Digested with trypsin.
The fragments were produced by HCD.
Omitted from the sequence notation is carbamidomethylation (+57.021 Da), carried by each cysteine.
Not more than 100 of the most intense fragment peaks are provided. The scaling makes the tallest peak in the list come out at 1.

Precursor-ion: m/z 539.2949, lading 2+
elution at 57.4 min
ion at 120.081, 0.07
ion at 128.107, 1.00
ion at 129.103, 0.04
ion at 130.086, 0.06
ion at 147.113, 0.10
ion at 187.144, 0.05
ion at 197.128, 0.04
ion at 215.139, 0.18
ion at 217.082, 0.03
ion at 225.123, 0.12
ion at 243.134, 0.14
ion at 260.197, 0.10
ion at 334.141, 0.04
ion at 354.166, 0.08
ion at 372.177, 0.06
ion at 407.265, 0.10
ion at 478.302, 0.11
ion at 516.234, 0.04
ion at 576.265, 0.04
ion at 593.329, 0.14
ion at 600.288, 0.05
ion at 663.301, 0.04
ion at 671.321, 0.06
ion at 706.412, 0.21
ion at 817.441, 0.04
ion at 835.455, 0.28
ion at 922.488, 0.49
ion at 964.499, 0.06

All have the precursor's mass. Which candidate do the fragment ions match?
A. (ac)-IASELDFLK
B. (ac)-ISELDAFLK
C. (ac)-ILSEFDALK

B, sequence (ac)-ISELDAFLK.

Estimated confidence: 0.99
Ions assigned:
* 147.113 = y1
* 260.197 = y2
* 407.265 = y3
* 478.302 = y4
* 593.329 = y5
* 706.412 = y6
* 835.455 = y7
* 922.488 = y8
* 243.134 = b2
* 372.177 = b3
* 600.288 = b5
* 671.321 = b6
* 129.103 = y1-H2O
* 130.086 = y1-NH3
* 817.441 = y7-H2O
* 225.123 = b2-H2O
* 354.166 = b3-H2O
* 128.107 = a1
* 215.139 = a2
* 217.082 = internal-SE
* 334.141 = internal-DAF
* 120.081 = Imm-F